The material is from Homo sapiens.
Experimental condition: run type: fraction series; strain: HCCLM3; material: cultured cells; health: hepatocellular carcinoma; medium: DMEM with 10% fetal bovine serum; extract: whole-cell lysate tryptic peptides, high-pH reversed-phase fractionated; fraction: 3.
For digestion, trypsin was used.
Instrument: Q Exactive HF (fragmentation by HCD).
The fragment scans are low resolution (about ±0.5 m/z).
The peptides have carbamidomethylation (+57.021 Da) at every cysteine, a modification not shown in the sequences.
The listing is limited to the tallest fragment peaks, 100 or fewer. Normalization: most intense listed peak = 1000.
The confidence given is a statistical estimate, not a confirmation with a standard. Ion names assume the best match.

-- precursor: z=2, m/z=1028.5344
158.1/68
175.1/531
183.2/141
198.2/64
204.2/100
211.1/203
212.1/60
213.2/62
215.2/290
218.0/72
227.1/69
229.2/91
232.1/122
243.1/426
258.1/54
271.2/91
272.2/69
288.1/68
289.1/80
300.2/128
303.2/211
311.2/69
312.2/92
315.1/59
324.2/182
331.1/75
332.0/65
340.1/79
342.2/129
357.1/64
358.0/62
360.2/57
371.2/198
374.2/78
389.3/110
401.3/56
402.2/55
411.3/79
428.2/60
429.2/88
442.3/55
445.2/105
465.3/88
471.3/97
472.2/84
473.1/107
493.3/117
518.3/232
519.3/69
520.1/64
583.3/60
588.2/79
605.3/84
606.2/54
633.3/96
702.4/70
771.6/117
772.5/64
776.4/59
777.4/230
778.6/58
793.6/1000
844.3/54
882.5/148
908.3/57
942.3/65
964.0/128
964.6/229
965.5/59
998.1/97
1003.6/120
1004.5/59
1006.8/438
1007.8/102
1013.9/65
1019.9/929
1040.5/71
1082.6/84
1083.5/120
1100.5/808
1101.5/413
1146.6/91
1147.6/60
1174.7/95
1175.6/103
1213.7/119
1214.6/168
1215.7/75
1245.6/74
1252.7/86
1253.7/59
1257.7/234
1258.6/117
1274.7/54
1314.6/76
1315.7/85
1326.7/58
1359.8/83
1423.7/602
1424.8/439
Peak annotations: y7-H2O = 793.6, p-H2O²⁺ = 1019.9, y1 = 175.1, b2 = 243.1, a2 = 215.2, b3-H2O = 324.2, y8 = 882.5, b3 = 342.2, y18²⁺ = 964.0, b4 = 493.3, b11 = 1174.7, y2-NH3 = 271.2, a11 = 1146.6, a4 = 465.3, y12 = 1252.7, a13 = 1314.6, b12 = 1245.6, y1-NH3 = 158.1, y2 = 288.1, y5-NH3 = 583.3, a7 = 776.4, y12 isotope = 1253.7, y3 = 401.3
Peptide matches: {"ELVEPLTPSGEAPNQALLR with a sodium ion in place of a proton (+21.982 Da); the site is not settled": 0.90}
Source protein: Epidermal growth factor receptor (EGFR, P00533)
Position in protein: 687-705
Organism: Homo sapiens
Precursor neutral mass: 2055.054 Da